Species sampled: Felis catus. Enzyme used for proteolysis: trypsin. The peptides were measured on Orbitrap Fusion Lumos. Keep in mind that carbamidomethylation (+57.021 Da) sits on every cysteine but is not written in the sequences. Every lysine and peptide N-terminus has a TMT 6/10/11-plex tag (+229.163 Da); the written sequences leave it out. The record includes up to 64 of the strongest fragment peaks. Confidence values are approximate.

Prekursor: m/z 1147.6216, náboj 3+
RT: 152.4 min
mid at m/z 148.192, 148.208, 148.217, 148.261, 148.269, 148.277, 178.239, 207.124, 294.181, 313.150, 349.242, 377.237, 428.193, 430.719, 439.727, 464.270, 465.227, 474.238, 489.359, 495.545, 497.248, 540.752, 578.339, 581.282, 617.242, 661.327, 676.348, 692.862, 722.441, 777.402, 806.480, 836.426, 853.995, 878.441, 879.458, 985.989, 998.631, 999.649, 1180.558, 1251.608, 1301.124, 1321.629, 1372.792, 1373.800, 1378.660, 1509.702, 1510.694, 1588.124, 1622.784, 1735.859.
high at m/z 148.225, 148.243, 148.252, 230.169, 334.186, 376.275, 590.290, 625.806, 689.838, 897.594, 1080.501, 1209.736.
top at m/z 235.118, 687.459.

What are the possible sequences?
  FSPDTTSDVAAGMLIPHVYPNTPIPTLK	99%

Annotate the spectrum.
* 687.459 = y4
* 897.594 = y6
* 1209.736 = y9
* 1080.501 = b8
* 376.275 = y1
* 230.169 = cleaved tag
* 334.186 = PHV internal
* 676.348 = b4
* 464.270 = b2
* 1373.800 = y10 isotope
* 998.631 = y7
* 349.242 = a1
* 1510.694 = b13 isotope
* 313.150 = PNT internal
* 1372.792 = y10
* 1509.702 = b13
* 489.359 = y2
* 1622.784 = b14
* 1378.660 = b12
* 1735.859 = b15
* 878.441 = b6
* 617.242 = PDTTSD internal
* 377.237 = b1
* 497.248 = PHVY internal
* 777.402 = b5
* 1321.629 = b11

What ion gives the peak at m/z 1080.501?
What appears at m/z 1080.501 is b8, namely the first 8 residues (FSPDTTSD), charge 1+.

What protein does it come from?
D-aspartate oxidase (DDO, A0ABI7VYI5), residues 71 to 98.